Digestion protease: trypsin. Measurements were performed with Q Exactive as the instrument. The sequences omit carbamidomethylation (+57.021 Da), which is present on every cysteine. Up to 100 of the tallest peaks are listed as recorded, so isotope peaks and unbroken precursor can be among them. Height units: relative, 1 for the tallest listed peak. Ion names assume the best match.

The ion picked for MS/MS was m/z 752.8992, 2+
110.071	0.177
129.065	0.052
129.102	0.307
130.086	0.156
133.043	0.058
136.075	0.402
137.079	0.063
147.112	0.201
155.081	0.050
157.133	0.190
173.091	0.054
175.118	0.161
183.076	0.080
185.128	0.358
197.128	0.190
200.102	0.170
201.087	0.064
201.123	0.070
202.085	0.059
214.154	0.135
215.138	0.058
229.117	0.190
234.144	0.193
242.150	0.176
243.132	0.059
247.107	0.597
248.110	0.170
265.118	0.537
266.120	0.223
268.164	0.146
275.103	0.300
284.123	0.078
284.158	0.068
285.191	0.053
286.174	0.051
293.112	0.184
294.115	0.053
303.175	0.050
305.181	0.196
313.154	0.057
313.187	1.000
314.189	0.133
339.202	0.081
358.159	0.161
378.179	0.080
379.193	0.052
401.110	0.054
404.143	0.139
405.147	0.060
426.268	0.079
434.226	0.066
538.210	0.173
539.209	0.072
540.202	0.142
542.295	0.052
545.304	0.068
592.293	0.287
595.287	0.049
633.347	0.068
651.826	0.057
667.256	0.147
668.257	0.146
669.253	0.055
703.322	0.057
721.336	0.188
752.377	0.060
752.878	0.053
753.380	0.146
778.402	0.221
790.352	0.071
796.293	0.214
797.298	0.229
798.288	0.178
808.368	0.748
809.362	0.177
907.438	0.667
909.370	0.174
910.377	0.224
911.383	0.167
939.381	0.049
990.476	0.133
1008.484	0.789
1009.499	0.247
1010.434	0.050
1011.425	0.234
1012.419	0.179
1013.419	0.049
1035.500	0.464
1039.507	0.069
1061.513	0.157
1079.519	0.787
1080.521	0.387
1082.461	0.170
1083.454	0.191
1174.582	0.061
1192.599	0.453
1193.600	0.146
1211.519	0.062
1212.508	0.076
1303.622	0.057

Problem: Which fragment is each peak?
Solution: 147.112 y1 +K, 234.144 y2 +S, 305.181 y3 +A, 434.226 y4 +E, 592.293 y6 +GT, 721.336 y7 +E, 808.368 y8 +S, 907.438 y9 +V, 1008.484 y10 +T, 1079.519 y11 +A, 1192.599 y12 +L, 185.128 b2 +LA, 313.187 b3 +Q, 426.268 b4 +L, 129.102 y1-H2O, 130.086 y1-NH3, 703.322 y7-H2O, 790.352 y8-H2O, 990.476 y10-H2O, 1061.513 y11-H2O, 651.826 y13-H2O++, 157.133 a2, 285.191 a3, 155.081 internal-AT-H2O, 173.091 internal-AT, 183.076 internal-EA-H2O, 200.102 internal-AQ, 201.087 internal-EA, 201.123 internal-TV, 214.154 internal-QL-CO, 242.150 internal-QL, 268.164 internal-LAT-H2O, 286.174 internal-LAT, 314.189 b3 M+1, 1080.521 y11 M+1, 1193.600 y12 M+1

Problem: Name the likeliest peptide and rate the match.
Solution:
* LAQLATVSEGTEASK (confidence 99%)
Probable second peptide in the scan: EYEATLEECCAK (2+), giving 293.112 b2, 378.179 y3, 538.210 y4, 667.256 y5, 796.293 y6, 1010.434 y8